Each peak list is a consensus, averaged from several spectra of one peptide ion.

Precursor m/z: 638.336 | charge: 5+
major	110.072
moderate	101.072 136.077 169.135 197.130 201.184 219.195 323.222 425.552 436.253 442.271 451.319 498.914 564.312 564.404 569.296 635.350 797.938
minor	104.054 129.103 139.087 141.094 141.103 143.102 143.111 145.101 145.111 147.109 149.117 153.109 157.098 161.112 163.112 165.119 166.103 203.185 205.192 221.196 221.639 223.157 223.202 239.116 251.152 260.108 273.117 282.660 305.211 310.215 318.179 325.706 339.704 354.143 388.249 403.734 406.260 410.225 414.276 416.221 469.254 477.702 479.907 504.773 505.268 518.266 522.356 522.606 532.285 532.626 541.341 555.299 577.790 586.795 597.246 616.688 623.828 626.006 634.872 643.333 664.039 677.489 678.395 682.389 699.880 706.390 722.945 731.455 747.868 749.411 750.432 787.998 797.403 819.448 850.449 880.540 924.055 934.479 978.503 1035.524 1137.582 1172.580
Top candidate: (itraq8)-HVHQMAEHYGVPVILHTDHC(cam)AK(itraq8)
Estimated confidence: 99%
Molecular formula: C127[13C]14H219N41[15N]2O37S2; Monoisotopic mass: 3186.6429 Da; Explained intensity: 59%; Bond coverage: 21 of 21; From protein: Fructose-bisphosphate aldolase class 2 (fbaA, P0AB71); Organism: Escherichia coli; Residues whose order the peaks leave open: none
Fragment assignments: imm(H) at 110.072 | imm(Y) at 136.077 | y1 at 451.319 | b7^2+ at 569.296 | internal-VP at 197.130 | internal-VP-28 at 169.135 | imm(Q) at 101.072 | b10^3+ at 498.914 | b1 at 442.271 | b8^3+ at 425.552 | y11^2+ at 797.938 | b4^2+ at 403.734 | tag ion at 305.211 | internal-PVI at 310.215 | b2 at 541.341 | b6^2+ at 504.773 | b10^2+ at 747.868 | y7^2+ at 586.795 | b7 at 1137.582 | y2 at 522.356 | y8^2+ at 643.333 | y9^2+ at 699.880 | b5^2+ at 469.254 | imm(M) at 104.054 | y4 at 819.448 | y3 at 682.389 | b3^2+ at 339.704 | y6 at 1035.524 | a1 at 414.276 | internal-LH at 251.152 | y7 at 1172.580 | internal-GV at 157.098 | b3 at 678.395 | b11^2+ at 797.403 | b1^2+ at 221.639 | b6^2+ isotope at 505.268 | y6^2+ at 518.266 | y5 at 934.479 | internal-HT at 239.116 | internal-HTD at 354.143 | y7-18^2+ at 577.790 | y4^2+ at 410.225 | y10^2+ at 749.411 | b9^3+ at 479.907 | internal-GV-28 at 129.103 | internal-LH-28 at 223.157 | internal-QM at 260.108

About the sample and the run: This one is from Escherichia coli. The technique used to fragment the peptides was HCD.